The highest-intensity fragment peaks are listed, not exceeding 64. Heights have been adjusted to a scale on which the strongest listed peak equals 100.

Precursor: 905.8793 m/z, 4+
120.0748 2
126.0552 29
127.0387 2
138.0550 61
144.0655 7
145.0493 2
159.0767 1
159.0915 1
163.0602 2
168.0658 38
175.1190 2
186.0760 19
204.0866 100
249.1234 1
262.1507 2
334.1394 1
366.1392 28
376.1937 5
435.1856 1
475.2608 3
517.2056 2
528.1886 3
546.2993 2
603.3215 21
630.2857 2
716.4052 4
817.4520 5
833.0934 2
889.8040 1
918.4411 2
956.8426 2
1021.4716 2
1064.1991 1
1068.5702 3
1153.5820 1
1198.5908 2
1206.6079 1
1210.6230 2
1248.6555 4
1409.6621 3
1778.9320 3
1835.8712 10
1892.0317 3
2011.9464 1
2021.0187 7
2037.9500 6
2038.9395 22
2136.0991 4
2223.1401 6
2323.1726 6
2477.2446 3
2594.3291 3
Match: WTNDLGSN[+1784.6344]MTIGAVNSR
Conf.: 90%
Modifications: an N-glycan of composition HexNAc4Hex6 on N8
Monoisotopic mass: 3619.4976 Da
Share of listed intensity explained: 75%
Protein match: Avidin (AVD, P02701)
Residues whose order the peaks leave open: W1-D4, G6-M9
Fragment matches:
* 138.0550 = ox HexNAc fragment
* 144.0655 = ox HexNAc fragment
* 159.0915 = immonium W
* 168.0658 = ox HexNAc-2H2O
* 175.1190 = y1
* 186.0760 = ox HexNAc-H2O
* 204.0866 = ox HexNAc
* 262.1507 = y2
* 366.1392 = ox HexHexNAc
* 376.1937 = y3
* 475.2608 = y4
* 517.2056 = b4
* 528.1886 = ox Hex2HexNAc
* 546.2993 = y5
* 603.3215 = y6
* 630.2857 = b5
* 716.4052 = y7
* 817.4520 = y8
* 918.4411 = Y0^2
* 1835.8712 = Y0
* 2038.9395 = Y1

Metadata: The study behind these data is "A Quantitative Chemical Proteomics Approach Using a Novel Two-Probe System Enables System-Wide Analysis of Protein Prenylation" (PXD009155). Species listed for the study: Homo sapiens and Mus musculus. Proteins were digested with trypsin. Run on Q Exactive.